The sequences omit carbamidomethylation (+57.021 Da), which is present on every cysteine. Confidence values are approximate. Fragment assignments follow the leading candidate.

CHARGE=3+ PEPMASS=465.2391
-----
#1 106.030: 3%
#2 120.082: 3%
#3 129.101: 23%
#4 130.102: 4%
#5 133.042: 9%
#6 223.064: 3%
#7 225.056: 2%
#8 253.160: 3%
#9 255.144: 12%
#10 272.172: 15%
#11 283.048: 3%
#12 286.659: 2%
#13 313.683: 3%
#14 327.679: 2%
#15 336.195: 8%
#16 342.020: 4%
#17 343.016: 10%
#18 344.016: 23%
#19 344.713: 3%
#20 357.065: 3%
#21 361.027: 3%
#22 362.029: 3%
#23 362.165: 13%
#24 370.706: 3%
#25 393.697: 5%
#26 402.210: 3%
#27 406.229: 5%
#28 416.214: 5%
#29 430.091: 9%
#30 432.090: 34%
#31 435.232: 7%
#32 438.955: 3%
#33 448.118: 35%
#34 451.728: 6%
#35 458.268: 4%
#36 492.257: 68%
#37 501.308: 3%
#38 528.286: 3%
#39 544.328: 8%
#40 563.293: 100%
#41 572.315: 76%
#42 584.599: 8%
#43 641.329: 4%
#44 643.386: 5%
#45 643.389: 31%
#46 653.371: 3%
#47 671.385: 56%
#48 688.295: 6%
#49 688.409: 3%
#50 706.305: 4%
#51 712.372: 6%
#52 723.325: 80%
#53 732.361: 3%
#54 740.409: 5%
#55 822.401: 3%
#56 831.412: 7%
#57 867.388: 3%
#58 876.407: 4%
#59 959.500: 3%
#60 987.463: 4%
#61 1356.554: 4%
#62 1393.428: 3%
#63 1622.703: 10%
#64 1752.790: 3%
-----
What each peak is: y2 = 272.172 | y3 = 435.232 | y4 = 492.257 | y5 = 563.293 | y6 = 723.325 | y6^2+ = 362.165 | y7 = 822.401 | b4 = 458.268 | b5 = 572.315 | b5^2+ = 286.659 | b6 = 671.385 | b6^2+ = 336.195 | b7 = 831.412 | b7^2+ = 416.214 | b8^2+ = 451.728 | y2-NH3 = 255.144 | y6-NH3 = 706.305 | b6-H2O = 653.371 | b6-NH3^2+ = 327.679 | a6 = 643.389 | Imm-C(cam) = 133.042
Sequence: IRSTNVCAGYPR, probability 99%
Modified residues: only the fixed ones
Calculated monoisotopic mass: 1392.6932 Da
Matched intensity: 65%
Bond coverage: 7 of 11
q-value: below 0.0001

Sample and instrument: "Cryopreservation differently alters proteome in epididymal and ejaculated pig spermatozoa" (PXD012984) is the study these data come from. Sample source (organism): Sus scrofa domesticus. Experimental condition: material: spermatozoa. The protease used was trypsin. Instrument | TripleTOF 5600.